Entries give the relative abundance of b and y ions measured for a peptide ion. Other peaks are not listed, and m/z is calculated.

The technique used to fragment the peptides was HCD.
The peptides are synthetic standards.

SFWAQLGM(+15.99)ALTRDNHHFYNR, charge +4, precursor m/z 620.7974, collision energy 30
175.119|0.060 [y1+];235.108|0.300 [b2+];368.680|0.360 [y5++];421.187|0.240 [b3+];452.225|0.080 [y3+]
492.224|0.080 [b4+];494.231|0.140 [y7++];583.274|0.390 [y14+++];599.294|0.340 [y4+];620.969|0.590 [y15+++]
663.655|0.460 [y16+++];680.319|0.190 [y10++];687.334|1.000 [y17+++];736.353|0.220 [y5+];736.861|0.140 [y11++]
749.361|0.440 [y18+++];772.379|0.290 [y12++];845.897|0.080 [y13++];874.408|0.780 [y14++];930.950|0.580 [y15++]
987.454|0.130 [y7+];994.979|0.190 [y16++];1030.498|0.180 [y17++]

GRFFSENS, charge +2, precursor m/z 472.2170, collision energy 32
106.050|0.260 [y1+];214.130|0.220 [b2+];220.093|0.150 [y2+];361.198|0.150 [b3+];508.267|0.500 [b4+]
595.299|0.590 [b5+];724.341|1.000 [b6+];838.384|0.280 [b7+]

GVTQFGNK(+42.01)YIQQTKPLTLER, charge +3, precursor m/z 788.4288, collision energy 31
157.097|0.240 [b2+];175.119|0.190 [y1+];258.145|0.130 [b3+];304.162|0.030 [y2+];386.203|0.020 [b4+]
417.246|0.080 [y3+];518.293|0.100 [y4+];533.272|0.040 [b5+];607.349|0.090 [y10++];631.377|0.060 [y5+]
663.891|0.190 [y11++];728.430|1.000 [y6+];745.422|0.310 [y12++];830.475|0.160 [y13++];856.525|0.200 [y7+]
887.497|0.120 [y14++];916.007|0.660 [y15++];957.573|0.330 [y8+];989.541|0.580 [y16++];1053.571|0.060 [y17++]
1085.631|0.230 [y9+];1104.095|0.080 [y18++];1213.690|0.370 [y10+];1326.774|0.220 [y11+];1489.837|0.100 [y12+]

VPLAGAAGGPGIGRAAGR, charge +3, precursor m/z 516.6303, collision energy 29
197.128|0.100 [b2+];310.213|0.050 [b3+];381.250|0.060 [b4+];427.751|0.020 [y9++];438.271|0.010 [b5+]
456.262|0.030 [y10++];484.773|0.170 [y11++];509.308|0.010 [b6+];520.291|0.230 [y12++];555.810|0.120 [y13++]
580.345|0.010 [b7+];584.321|0.710 [y14++];619.839|1.000 [y15++];676.381|0.560 [y16++];724.908|0.130 [y17++]

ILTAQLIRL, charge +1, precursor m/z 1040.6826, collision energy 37
227.175|0.220 [b2+];288.203|0.060 [y2+];328.223|0.170 [b3+];399.260|0.070 [b4+];401.287|0.060 [y3+]
514.371|0.030 [y4+];527.319|0.240 [b5+];640.403|0.110 [b6+];642.430|0.020 [y5+];713.467|0.030 [y6+]
753.487|0.020 [b7+];814.515|0.020 [y7+];909.588|0.070 [b8+];927.599|1.000 [y8+]